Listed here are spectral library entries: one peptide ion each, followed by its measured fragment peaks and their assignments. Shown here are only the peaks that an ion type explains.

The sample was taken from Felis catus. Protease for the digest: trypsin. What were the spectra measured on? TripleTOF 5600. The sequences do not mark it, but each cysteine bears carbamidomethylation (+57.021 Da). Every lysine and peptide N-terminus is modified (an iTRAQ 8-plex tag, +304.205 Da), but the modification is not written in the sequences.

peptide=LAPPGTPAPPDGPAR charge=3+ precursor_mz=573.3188
400.230/100[y(4)] 489.330/81[b(2)] 418.296/45[b(1)]
877.455/30[y(9)] 709.369/29[y(7)] 175.121/28[y(1)]
612.308/25[y(6)] 390.302/12[a(1)] 461.332/11[a(2)]
740.452/11[b(5)] 383.197/10[y(4)-NH3]
Reliability: 99%

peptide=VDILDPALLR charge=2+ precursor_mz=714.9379
569.377/100[y(5)] 1428.862/58[precursor] 860.501/19[b(5)]
519.303/17[b(2)] 175.119/15[y(1)] 1025.614/15[y(9)]
404.287/12[b(1)] 797.491/7[y(7)] 910.565/7[y(8)]
305.213/7[tag ion] 271.177/4[y(2)-NH3] 1028.586/4[b(7)]
552.342/4[y(5)-NH3] 667.381/4[y(6)-NH3] 282.181/3[int PAL]
684.398/3[y(6)]
Reliability: 99%

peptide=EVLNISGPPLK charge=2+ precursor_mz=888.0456
1775.089/100[precursor] 434.251/32[b(1)] 760.446/32[b(4)]
533.325/20[b(2)] 646.400/18[b(3)] 758.517/14[y(4)]
451.312/13[y(1)] 873.531/10[b(5)] 902.569/10[y(6)]
1017.578/10[b(7)] 960.562/9[b(6)] 815.521/8[y(5)]
1129.680/7[y(8)] 1242.767/7[y(9)] 505.327/6[a(2)]
942.571/5[b(6)-H2O] 1324.767/4[b(10)] 661.455/4[y(3)]
1015.661/3[y(7)] 999.569/3[b(7)-H2O] 855.511/2[b(5)-H2O]
Reliability: 99%